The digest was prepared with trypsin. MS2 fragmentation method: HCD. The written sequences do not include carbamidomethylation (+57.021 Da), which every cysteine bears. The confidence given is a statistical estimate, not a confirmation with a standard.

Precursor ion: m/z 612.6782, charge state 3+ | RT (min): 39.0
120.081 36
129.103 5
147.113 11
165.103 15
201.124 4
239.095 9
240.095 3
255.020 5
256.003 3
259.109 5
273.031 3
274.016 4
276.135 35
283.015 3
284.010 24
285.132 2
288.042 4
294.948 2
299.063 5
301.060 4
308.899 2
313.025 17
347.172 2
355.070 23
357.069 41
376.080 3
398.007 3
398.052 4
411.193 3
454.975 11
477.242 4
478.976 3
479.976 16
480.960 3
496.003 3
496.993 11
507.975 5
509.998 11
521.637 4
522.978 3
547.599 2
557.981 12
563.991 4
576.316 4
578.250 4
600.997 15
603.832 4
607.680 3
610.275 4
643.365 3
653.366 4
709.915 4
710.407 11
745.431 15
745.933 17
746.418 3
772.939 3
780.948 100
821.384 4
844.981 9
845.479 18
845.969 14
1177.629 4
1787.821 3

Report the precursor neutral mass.
The expression (m/z − 1.00728) × 3 evaluates to 1835.013 Da.

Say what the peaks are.
780.948 is b13++ | 120.081 is imm. F | 276.135 is b2 | 745.933 is y12++ isotope | 745.431 is y12++ | 147.113 is y1 | 844.981 is y14++ | 259.109 is b2-NH3 | 129.103 is y1-H2O | 709.915 is y11++ | 653.366 is y10++ | 1177.629 is y9 | 347.172 is b3

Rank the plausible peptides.
FQAALKNYLNRQIEK
Probability correct: 0.99

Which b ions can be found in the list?
b2, b3 and b13.

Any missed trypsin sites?
2, C-terminal to K6 and R11.

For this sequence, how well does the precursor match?
The calculated m/z comes out at 612.6757, for an error of +4.0 ppm.